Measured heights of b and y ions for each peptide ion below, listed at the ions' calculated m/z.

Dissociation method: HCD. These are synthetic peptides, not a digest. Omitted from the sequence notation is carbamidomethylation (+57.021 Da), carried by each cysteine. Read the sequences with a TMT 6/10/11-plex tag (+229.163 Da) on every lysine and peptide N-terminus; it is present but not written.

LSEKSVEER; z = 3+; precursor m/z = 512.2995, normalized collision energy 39
304.162;100 <y2>
175.119;75 <y1>
616.369;74 <b7++>
502.313;41 <b5++>
551.847;32 <b6++>
680.890;30 <b8++>
596.822;21 <y8++>
458.797;15 <b4++>
343.254;14 <b1>
488.785;9 <y6++>
559.329;7 <b3>
430.286;4 <b2>
619.305;4 <y5>
553.306;3 <y7++>
433.204;2 <y3>
532.273;2 <y4>

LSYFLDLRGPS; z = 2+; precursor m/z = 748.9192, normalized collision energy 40
529.309;100 <y5>
968.529;41 <b6>
343.254;26 <b1>
593.350;21 <b3>
430.286;20 <b2>
203.103;14 <y2>
260.124;13 <y3>
1154.584;10 <y10>
853.502;8 <b5>
619.361;6 <b8++>
416.225;5 <y4>
1067.552;5 <y9>
904.489;4 <y8>
1081.613;4 <b7>
644.336;3 <y6>
757.420;3 <y7>
696.398;2 <b10++>

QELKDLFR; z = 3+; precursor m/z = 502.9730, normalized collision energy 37
536.824;100 <b5++>
435.271;48 <y3>
175.119;40 <y1>
593.366;27 <b6++>
666.900;22 <b7++>
120.081;14 <immonium F>
487.271;13 <b2>
510.824;11 <y6++>
479.310;8 <b4++>
575.345;7 <y7++>
358.229;6 <b1>
550.298;4 <y4>
600.355;4 <b3>
322.187;3 <y2>

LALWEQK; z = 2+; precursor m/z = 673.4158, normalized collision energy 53
343.254;100 <b1>
414.291;74 <b2>
527.375;15 <b3>
376.276;14 <y1>
504.334;4 <y2>
633.377;2 <y3>
713.455;1 <b4>

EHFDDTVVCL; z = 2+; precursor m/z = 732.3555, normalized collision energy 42
437.201;100 <b5++>
496.272;61 <b2>
292.133;40 <y2>
873.394;30 <b5>
359.213;26 <b1>
487.724;23 <b6++>
758.367;15 <b4>
643.340;13 <b3>
974.442;13 <b6>
132.102;6 <y1>
1073.510;4 <b7>
391.201;1 <y3>
666.808;1 <b9++>

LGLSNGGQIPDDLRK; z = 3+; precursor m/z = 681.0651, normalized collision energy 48
376.276;100 <y1>
400.276;79 <b2>
323.234;74 <y3++>
343.254;53 <b1>
513.360;49 <b3>
645.461;42 <y3>
600.392;31 <b4>
828.478;22 <b7>
380.748;17 <y4++>
714.435;16 <b5>
956.536;16 <b8>
771.456;15 <b6>
760.488;12 <y4>
972.568;12 <y6>
486.787;7 <y6++>
266.692;5 <y2++>
532.377;5 <y2>
543.329;3 <y7++>
875.515;3 <y5>

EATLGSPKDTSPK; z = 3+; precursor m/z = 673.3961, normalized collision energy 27
679.390;100 <b9++>
661.408;48 <y4>
615.877;39 <y7++>
687.903;30 <y9++>
659.393;28 <y8++>
830.488;25 <y12++>
473.328;23 <y2>
773.430;21 <b11++>
359.213;20 <b1>
621.877;19 <b8++>
644.382;16 <b4>
794.969;14 <y11++>
729.914;13 <b10++>
744.445;13 <y10++>
788.435;12 <b6>
531.298;11 <b3>
430.250;9 <b2>
560.361;8 <y3>
776.435;8 <y5>
701.403;7 <b5>
376.276;5 <y1>

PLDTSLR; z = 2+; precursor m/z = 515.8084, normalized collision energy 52
175.119;100 <y1>
555.334;55 <b3>
476.283;42 <y4>
440.307;21 <b2>
288.203;10 <y2>
656.382;9 <b4>
375.235;7 <y3>
327.223;5 <b1>
591.310;4 <y5>
704.394;2 <y6>
743.414;2 <b5>

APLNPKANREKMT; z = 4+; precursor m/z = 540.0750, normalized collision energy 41
301.207;100 <b1>
619.698;98 <y12+++>
511.344;45 <b3>
625.387;43 <b4>
766.953;20 <y9++>
511.638;15 <y9+++>
608.364;15 <y3>
737.406;13 <y4>
398.260;10 <b2>
632.893;8 <b8++>
575.871;7 <b7++>
549.652;5 <y10+++>
120.066;4 <y1>
474.298;4 <b9+++>
775.464;4 <b10++>
823.974;4 <y10++>
504.279;3 <y6++>
517.312;3 <b10+++>
929.043;3 <y12++>
251.106;2 <y2>
447.257;2 <y5++>

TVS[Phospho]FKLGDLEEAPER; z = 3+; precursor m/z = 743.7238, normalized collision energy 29
693.875;100 <b8++>
472.251;98 <y4>
843.421;96 <y7>
816.943;95 <y12++>
175.119;86 <y1>
879.460;51 <b11++>
551.309;45 <b5++>
1028.026;39 <b14++>
914.979;33 <b12++>
607.851;32 <b6++>
1128.553;28 <y10>
430.286;26 <b2>
1015.469;26 <y9>
814.939;25 <b10++>
401.214;18 <y3>

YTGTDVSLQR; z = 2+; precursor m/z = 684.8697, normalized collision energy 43
767.377;100 <b5>
602.362;80 <y5>
175.119;77 <y1>
393.234;34 <b1>
953.478;28 <b7>
866.446;21 <b6>
976.506;14 <y9>
303.178;13 <y2>
875.458;13 <y8>
494.281;12 <b2>
551.303;11 <b3>
652.350;10 <b4>
503.294;9 <y4>
416.262;6 <y3>
717.389;5 <y6>
1194.620;5 <b9>

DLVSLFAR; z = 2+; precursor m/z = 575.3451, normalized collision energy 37
757.466;100 <b5>
175.119;98 <y1>
644.382;89 <b4>
805.493;84 <y7>
345.197;57 <b1>
904.534;48 <b6>
557.350;42 <b3>
458.281;38 <b2>
692.409;27 <y6>
593.341;26 <y5>
975.571;23 <b7>
506.309;9 <y4>
246.156;8 <y2>
393.224;7 <y3>

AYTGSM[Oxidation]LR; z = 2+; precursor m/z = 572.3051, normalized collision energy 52
175.119;100 <y1>
301.207;62 <b1>
464.271;39 <b2>
622.340;32 <b4>
709.372;29 <b5>
288.203;25 <y2>
565.318;18 <b3>

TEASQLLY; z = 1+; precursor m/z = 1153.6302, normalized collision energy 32
746.388;100 <b5>
859.472;87 <b6>
972.556;45 <b7>
618.330;32 <b4>
460.260;31 <b2>
531.298;29 <b3>
331.218;9 <b1>